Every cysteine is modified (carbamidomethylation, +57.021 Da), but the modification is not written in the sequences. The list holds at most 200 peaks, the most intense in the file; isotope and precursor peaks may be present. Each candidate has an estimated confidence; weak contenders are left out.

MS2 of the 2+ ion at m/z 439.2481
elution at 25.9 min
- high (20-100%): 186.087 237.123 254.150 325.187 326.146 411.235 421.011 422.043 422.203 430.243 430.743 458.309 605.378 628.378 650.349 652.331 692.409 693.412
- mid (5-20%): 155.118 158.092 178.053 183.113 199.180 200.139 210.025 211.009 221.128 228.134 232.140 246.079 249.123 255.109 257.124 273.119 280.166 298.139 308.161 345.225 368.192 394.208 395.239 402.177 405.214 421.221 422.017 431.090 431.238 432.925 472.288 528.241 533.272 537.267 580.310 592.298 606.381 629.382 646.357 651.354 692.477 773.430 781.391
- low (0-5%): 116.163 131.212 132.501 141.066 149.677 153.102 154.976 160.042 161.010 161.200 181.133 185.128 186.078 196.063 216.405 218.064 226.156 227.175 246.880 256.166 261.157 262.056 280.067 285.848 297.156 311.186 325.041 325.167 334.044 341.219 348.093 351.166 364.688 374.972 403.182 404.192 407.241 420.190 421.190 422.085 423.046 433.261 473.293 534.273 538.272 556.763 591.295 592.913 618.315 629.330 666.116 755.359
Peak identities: parent-H2O++ at 430.243, y6 at 692.409, parent-H2O++ 13C at 430.743, y5 at 605.378, y6 13C at 693.412, b2 at 186.087, y4 at 458.309, y3 at 345.225, y2 at 232.140, b4-H2O at 402.177, y5 13C at 606.381, b5 at 533.272, b6 at 646.357, b3-H2O at 255.109, a2 at 158.092, b3 at 273.119, b6-NH3 at 629.330, b4-H2O 13C at 403.182, b4 at 420.190, b5 13C at 534.273
Best hit: NASFIIGR
Match confidence: very strong
Formula: C39H64N12O11
Error: -0.1 ppm
Matched intensity: 33%
Cleavages seen: 5 of 7
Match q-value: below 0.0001
Measured neutral mass: 876.482 Da
Order not shown by the fragments: N1-A2, G7-R8

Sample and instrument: This one is from Staphylococcus aureus. Sample details: strain: USA300 JE2; material: cells; medium: tryptic soy agar with 100 mM MgCl2; time: 24 h growth; extract: streptavidin enrichment of probe-labelled proteins. Proteolytic enzyme: trypsin. Acquisition details: instrument LTQ Orbitrap, fragmentation CID.